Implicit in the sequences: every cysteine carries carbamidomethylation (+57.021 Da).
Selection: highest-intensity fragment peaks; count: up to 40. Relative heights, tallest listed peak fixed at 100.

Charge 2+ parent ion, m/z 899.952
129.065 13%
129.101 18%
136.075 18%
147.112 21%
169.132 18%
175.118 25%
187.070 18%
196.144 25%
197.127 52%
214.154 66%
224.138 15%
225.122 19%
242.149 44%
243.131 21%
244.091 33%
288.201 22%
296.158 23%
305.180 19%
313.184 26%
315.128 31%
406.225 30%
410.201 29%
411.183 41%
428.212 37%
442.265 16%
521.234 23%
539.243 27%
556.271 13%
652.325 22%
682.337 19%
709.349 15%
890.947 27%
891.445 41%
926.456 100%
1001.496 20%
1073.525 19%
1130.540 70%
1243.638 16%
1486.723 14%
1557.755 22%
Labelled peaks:
* 147.112 = y1 +K
* 305.180 = y3 +SA
* 406.225 = y4 +T
* 682.337 = y6 +FE
* 926.456 = y8 +PF
* 1073.525 = y9 +F
* 1130.540 = y10 +G
* 1243.638 = y11 +L
* 1486.723 = y13 +DQ
* 1557.755 = y14 +A
* 242.149 = b2 +QL
* 313.184 = b3 +A
* 428.212 = b4 +D
* 556.271 = b5 +Q
* 129.101 = y1-H2O
* 224.138 = b2-H2O
* 225.122 = b2-NH3
* 296.158 = b3-NH3
* 410.201 = b4-H2O
* 411.183 = b4-NH3
* 539.243 = b5-NH3
* 652.325 = b6-NH3
* 709.349 = b7-NH3
* 214.154 = a2
* 890.947 = prec-H2O++
* 891.445 = prec-NH3++
* 187.070 = int. AD
* 244.091 = int. DQ
* 315.128 = int. ADQ
* 521.234 = int. PFFE
Likeliest peptide: QLADQLGFPFFETSAK (99%)
Modified residues: none
Molecular formula: C84H123N19O25
Share of listed intensity explained: 80%
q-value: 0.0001
Source protein: Ras-related protein Rab-3 (TRIADDRAFT_29154, B3S4Y9)
Position in protein: 155-170

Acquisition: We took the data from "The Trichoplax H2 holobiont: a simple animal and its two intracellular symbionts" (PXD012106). The sample was obtained from Trichoplax sp. H2. Conditions of this sample: material: whole animals. Cleavage enzyme: trypsin. MS/MS on Q Exactive, fragmentation by HCD.